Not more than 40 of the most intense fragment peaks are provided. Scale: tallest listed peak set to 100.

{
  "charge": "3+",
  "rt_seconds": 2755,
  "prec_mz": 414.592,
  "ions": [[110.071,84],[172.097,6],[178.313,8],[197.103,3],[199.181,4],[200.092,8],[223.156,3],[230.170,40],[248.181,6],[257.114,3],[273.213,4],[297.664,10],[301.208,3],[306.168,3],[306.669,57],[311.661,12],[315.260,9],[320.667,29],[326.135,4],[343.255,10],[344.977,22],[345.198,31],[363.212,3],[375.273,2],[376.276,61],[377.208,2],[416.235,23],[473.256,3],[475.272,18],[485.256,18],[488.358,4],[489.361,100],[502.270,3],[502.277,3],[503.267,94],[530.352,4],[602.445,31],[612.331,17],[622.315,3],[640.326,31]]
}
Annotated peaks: 376.276 (y1 +K(+229.16)); 489.361 (y2 +L); 602.445 (y3 +L); 345.198 (b1 +(+229.16)-N(+0.98)); 416.235 (b2 +A); 503.267 (b3 +S); 640.326 (b4 +H); 320.667 (b4++); 377.208 (b5++ +L); 485.256 (b3-H2O); 622.315 (b4-H2O); 311.661 (b4-H2O++); 475.272 (a3); 612.331 (a4); 110.071 (immonium H); 230.170 (cleaved tag)
Interpretation: (+229.16)-N(+0.98)ASHLLK(+229.16) - secure, 99%
Modifications: a TMT 6/10/11-plex tag on the N-terminus, deamidation on N1 and a TMT 6/10/11-plex tag on K7
Elemental formula: C50[13C]8H98N12[15N]2O15
Calculated mass: 1240.7545 Da
Share of listed intensity explained: 76%
Cleavages seen: 6 of 6
Residues whose order the peaks leave open: none

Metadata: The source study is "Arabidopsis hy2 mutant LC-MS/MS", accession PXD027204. Taxon: Arabidopsis thaliana. Conditions of this sample: strain: Col-4; material: seedlings; genotype: wild type; medium: half-strength Murashige and Skoog, 1% sucrose, agar; fraction: 5. Peptides were produced with trypsin as the protease. Mass spectrometer Orbitrap Fusion Lumos, fragmentation HCD.